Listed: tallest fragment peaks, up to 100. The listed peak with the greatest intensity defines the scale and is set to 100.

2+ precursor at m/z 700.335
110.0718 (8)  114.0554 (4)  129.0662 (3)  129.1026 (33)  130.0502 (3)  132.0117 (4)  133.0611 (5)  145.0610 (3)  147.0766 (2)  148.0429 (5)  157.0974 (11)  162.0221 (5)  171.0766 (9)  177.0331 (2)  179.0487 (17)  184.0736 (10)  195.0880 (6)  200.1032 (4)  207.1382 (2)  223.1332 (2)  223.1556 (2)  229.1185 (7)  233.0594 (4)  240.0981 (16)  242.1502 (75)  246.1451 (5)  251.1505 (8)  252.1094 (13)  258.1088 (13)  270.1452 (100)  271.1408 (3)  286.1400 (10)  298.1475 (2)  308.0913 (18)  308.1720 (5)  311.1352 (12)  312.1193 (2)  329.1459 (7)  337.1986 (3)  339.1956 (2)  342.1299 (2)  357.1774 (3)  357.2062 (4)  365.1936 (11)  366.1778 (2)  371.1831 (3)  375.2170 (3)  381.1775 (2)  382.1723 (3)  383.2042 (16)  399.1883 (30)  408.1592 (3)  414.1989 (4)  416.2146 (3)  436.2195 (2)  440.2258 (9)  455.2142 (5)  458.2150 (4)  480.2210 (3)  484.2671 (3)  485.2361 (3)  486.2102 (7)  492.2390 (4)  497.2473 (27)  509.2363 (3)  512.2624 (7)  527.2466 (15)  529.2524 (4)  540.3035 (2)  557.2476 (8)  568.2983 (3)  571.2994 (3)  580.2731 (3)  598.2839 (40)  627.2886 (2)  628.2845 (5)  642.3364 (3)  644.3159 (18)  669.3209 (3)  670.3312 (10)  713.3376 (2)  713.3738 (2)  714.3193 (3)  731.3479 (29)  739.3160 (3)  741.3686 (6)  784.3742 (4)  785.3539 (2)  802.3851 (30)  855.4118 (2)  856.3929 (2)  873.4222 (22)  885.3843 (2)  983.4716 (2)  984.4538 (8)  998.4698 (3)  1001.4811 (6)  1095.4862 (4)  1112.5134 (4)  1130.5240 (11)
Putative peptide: (+42.01)-AGVEQAASFGGHLN
P(correct): 99%
Modified residues: acetylation on the N-terminus; Bonds covered: 13 of 13; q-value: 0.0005; Protein match: Methionine aminopeptidase 2 (Metap2, O08663); Taxon: Mus musculus
Annotation: 110.07 imm H; 114.06 b1; 129.10 int. GV-CO; 133.06 y1; 157.10 int. GV; 171.08 b2; 195.09 int. GH; 200.10 int. QA; 223.16 int. HL-CO; 229.12 y2-NH3; 240.10 int. EQ-H2O; 242.15 a3; 246.15 y2; 251.15 int. HL; 252.11 int. GGH; 258.11 int. EQ; 270.15 b3; 271.14 int. QAA; 286.14 int. GVE; 308.17 int. GHL; 311.14 int. EQA-H2O; 329.15 int. EQA; 357.18 int. VEQ; 365.19 y3-H2O; 366.18 y7++; 381.18 b4-H2O; 383.20 y3; 399.19 b4; 414.20 int. GVEQ; 440.23 y4; 480.22 y5-NH3; 492.24 y10-H2O++; 497.25 y5; 509.24 b5-H2O; 527.25 b5; 557.25 y11-NH3++; 580.27 b6-H2O; 598.28 b6; 627.29 y6-NH3; 644.32 y6; 669.32 b7; 713.34 y7-H2O; 714.32 y7-NH3; 731.35 y7; 784.37 y8-H2O; 785.35 y8-NH3; 802.39 y8; 855.41 y9-H2O; 856.39 y9-NH3; 873.42 y9; 983.47 y10-H2O; 984.45 y10-NH3; 1001.48 y10; 1112.51 y11-H2O; 1130.52 y11

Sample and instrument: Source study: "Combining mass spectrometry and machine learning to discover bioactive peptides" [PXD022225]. The biological source of the sample is Mus musculus. Conditions of this sample: material: liver; strain: C57BL/KS; genotype: Lepr db/+; health: lean control; time: age 15 weeks. Undigested sample; no protease applied. MS/MS fragmentation: HCD.